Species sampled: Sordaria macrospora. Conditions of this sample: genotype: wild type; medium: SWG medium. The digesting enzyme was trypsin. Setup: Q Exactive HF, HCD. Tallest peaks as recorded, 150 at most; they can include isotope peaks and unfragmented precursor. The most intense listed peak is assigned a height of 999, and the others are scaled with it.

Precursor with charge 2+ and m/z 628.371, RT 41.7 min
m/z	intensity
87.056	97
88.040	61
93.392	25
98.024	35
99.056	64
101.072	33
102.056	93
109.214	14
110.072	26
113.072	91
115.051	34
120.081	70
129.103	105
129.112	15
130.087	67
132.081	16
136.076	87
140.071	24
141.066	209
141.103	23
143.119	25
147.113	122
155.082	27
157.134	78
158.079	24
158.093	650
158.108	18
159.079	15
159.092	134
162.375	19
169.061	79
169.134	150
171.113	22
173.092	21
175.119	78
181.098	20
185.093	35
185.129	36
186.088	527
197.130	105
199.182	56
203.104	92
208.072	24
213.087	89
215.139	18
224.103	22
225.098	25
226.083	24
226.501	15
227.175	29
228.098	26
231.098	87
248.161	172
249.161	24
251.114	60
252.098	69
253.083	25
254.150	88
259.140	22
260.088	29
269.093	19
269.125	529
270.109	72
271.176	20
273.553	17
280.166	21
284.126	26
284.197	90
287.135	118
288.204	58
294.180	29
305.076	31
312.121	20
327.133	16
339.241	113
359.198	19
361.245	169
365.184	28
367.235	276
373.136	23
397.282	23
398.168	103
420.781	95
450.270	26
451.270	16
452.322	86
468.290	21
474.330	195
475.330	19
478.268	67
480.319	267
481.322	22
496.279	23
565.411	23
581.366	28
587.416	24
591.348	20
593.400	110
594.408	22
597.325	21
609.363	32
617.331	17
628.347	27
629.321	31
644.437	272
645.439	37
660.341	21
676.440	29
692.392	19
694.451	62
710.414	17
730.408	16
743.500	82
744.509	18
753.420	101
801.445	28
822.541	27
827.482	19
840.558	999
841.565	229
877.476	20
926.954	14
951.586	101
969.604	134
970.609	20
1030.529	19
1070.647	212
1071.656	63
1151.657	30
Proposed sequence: NATEPVGLILTK
Estimated confidence: secure, 99%
Modifications: none
Share of listed intensity explained: 71%
Cleavages seen: 10 of 11
Taxon: Sordaria macrospora
Neutral mass: 1254.727 Da
Residues whose order the peaks leave open: N1-A2
Fragment ions:
y1 147.113
y2 248.161
y3 361.245
y4 474.330
y5 587.416
y6 644.437
y7 743.500
y8 840.558
y8^2 420.781
y9 969.604
y10 1070.647
b2 186.088
b3 287.135
y1-H2O 129.103
y1-NH3 130.087
y8-H2O 822.541
y9-H2O 951.586
b2-NH3 169.061
b3-H2O 269.125
b3-NH3 270.109
b4-H2O 398.168
b9-H2O 877.476
a1 87.056
a2 158.093
a3 259.140
int GL-CO 143.119
int AT-H2O 155.082
int PV-CO 169.134
int GL 171.113
int AT 173.092
int PV 197.130
int LI-CO 199.182
int TE-CO 203.104
int TE-H2O 213.087
int LT 215.139
int LI 227.175
int TE 231.098
int PVG 254.150
int GLI 284.197
int PVGL 367.235
int GLIL 397.282
int PVGLI 480.319
int PVGLIL 593.400
Imm-E 102.056
y4 13C 475.330
int PVGLI 13C 481.322
int PVGLIL 13C 594.408
y6 13C 645.439
y7 13C 744.509
y8 13C 841.565
y9 13C 970.609
y10 13C 1071.656